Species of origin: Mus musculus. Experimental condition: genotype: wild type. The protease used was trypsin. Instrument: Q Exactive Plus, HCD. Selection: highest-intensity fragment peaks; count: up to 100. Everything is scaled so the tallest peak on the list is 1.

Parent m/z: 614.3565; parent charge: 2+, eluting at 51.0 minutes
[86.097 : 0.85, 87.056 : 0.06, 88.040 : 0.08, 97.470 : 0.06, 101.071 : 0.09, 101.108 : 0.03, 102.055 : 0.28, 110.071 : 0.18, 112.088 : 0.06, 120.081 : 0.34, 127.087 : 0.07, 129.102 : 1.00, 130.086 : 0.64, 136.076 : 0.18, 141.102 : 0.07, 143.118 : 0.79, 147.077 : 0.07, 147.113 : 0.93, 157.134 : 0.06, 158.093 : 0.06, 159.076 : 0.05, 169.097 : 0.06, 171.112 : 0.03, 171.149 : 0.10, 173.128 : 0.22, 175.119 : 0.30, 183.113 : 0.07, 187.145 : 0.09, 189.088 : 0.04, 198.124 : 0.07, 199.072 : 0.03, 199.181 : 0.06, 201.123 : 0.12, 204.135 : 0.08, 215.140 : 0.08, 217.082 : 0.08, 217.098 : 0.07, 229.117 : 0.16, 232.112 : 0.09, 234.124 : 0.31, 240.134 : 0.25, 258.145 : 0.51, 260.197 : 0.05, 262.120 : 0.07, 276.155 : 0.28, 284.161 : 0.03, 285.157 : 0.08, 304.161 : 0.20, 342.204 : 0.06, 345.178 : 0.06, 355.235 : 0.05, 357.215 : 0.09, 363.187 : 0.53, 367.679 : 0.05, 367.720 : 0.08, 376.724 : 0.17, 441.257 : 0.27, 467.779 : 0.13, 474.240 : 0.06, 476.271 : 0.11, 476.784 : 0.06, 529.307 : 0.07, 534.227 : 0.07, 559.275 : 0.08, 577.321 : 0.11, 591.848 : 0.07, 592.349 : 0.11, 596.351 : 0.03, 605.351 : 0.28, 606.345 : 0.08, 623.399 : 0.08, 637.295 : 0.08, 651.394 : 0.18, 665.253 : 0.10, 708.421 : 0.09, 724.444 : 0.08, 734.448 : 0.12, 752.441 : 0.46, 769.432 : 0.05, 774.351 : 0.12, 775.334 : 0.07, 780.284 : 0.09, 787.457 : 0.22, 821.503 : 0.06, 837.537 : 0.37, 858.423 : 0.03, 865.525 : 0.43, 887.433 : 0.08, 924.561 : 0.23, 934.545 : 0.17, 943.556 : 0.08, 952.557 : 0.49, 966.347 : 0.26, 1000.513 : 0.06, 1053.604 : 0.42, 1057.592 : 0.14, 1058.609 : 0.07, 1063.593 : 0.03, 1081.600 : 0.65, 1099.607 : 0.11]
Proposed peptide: [Carbamidomethyl]-LNRPLTLSEK [85%]
Modifications: carbamidomethylation on the N-terminus
Elemental formula: C53H94N16O17
Calculated monoisotopic mass: 1226.6983 Da
Explained intensity: 67%
Bonds covered: 8 of 9
Source protein: Aconitate hydratase, mitochondrial (Aco2, Q99KI0)
Position in protein: 59-68
Taxon: Mus musculus
Observed mass: 1226.698 Da
Residues the ladder does not order: P4-L5
Assignments:
Imm-L/I 86.097
Imm-N 87.056
Imm-K 101.108
Imm-E 102.055
Imm-R-NH3 112.088
y1-H2O 129.102
y1-NH3 130.086
a1 143.118
y1 147.113
b1 171.112
internal LS-CO 173.128
internal LS-H2O 183.113
internal LT-CO 187.145
internal SE-CO 189.088
internal SE-H2O 199.072
internal LS 201.123
internal LT 215.140
internal SE 217.082
y2-H2O 258.145
y2 276.155
b2 285.157
y3-H2O 345.178
y3 363.187
b6-H2O++ 367.720
b6++ 376.724
b3 441.257
b8-H2O++ 467.779
y4 476.271
b8++ 476.784
y9++ 529.307
y5 577.321
precursor-H2O++ 605.351
a5 623.399
b5 651.394
a6 724.444
b6 752.441
y7 787.457
b7 865.525
a8 924.561
b8-H2O 934.545
y8 943.556
b8 952.557
a9 1053.604
y9 1057.592
b9-H2O 1063.593
b9 1081.600